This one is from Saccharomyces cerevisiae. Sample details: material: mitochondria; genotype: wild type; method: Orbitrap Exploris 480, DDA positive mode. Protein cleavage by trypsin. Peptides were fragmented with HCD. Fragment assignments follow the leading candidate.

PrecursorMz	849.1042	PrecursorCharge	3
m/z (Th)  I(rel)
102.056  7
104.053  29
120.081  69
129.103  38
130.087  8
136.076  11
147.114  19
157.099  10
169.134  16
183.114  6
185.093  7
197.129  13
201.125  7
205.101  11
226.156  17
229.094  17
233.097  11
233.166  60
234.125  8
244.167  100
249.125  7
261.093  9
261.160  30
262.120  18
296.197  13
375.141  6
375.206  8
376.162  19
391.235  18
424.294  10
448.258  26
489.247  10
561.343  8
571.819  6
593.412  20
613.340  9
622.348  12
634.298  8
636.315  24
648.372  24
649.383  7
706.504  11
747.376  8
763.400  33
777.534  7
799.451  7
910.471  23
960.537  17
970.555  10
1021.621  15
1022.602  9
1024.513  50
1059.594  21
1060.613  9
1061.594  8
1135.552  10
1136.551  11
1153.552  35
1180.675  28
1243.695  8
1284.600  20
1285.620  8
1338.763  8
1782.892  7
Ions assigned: y1 +K at 147.114 | y2 +P at 244.167 | y3 +F at 391.235 | y4 +G at 448.258 | y5 +L at 561.343 | y6 +S at 648.372 | y7 +D at 763.400 | y8 +F at 910.471 | y9 +N at 1024.513 | y10 +E at 1153.552 | y11 +M at 1284.600 | b2 +IF at 261.160 | b3 +N at 375.206 | b4 +N at 489.247 | b5 +F at 636.315 | b8 +KPV at 960.537 | b9 +V at 1059.594 | b15 at 1782.892 | y1-H2O at 129.103 | y1-NH3 at 130.087 | y2-H2O at 226.156 | y10-H2O at 1135.552 | b6-NH3 at 747.376 | b10-H2O++ at 571.819 | b11-H2O at 1243.695 | b11-H2O++ at 622.348 | a2 at 233.166 | internal-PV-CO at 169.134 | internal-VT-H2O at 183.114 | internal-PV at 197.129 | internal-VT at 201.125 | internal-TM-CO at 205.101 | internal-NN at 229.094 | internal-TM at 233.097 | internal-FN-CO at 234.125 | internal-ME at 261.093 | internal-FN at 262.120 | internal-PVV at 296.197 | internal-FNN at 376.162 | internal-KPVV at 424.294 | immonium E at 102.056 | immonium M at 104.053 | immonium F at 120.081 | y10-H2O 13C at 1136.551
Plausible peptides: {"IFNNFKPVVTTMENFDSLGFPK": "99%"}
Elemental formula: C119H177N27O33S | Error: +7.3 ppm | Intensity explained: 82% | Backbone bonds with an ion: 17 of 21 | Species: Saccharomyces cerevisiae | Precursor neutral mass: 2544.291 Da | Residues whose order the peaks leave open: I1-F2, K6-V8